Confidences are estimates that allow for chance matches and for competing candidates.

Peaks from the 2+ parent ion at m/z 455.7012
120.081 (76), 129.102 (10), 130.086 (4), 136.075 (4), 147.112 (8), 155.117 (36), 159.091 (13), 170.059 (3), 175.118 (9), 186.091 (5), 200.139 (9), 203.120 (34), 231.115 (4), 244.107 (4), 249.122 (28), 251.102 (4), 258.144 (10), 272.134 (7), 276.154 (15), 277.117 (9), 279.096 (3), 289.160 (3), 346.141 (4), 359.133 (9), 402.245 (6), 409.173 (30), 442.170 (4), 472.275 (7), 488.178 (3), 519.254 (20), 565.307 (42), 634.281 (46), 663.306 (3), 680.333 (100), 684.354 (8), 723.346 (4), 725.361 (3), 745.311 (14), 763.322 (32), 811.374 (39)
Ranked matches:
- FEDGWEK, probability 99%
Mods: none; Chemical formula: C42H55N9O14; Calculated monoisotopic mass: 909.3868 Da; Precursor error: +1.1 ppm; Matched intensity: 45%; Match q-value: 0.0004; Observed mass: 909.388 Da; Stretches of unproven order: G4-W5
Explained peaks:
imm(F): 120.081
y1-H2O: 129.102
y1-NH3: 130.086
y1: 147.112
imm(W): 159.091
int GW: 244.107
a2: 249.122
y2-H2O: 258.144
y2: 276.154
b2: 277.117
int DGW: 359.133
int EDGW: 488.178
y4: 519.254
y5: 634.281
y6-H2O: 745.311
y6: 763.322

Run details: Sample organism: Arabidopsis thaliana. Experimental condition: strain: Col-0; extract: anti-YFP co-immunoprecipitate. The digestion used trypsin. For these measurements the instrument was Q Exactive. The peak lists were processed by MaxQuant, which moves fragments of known charge to their 1+ m/z.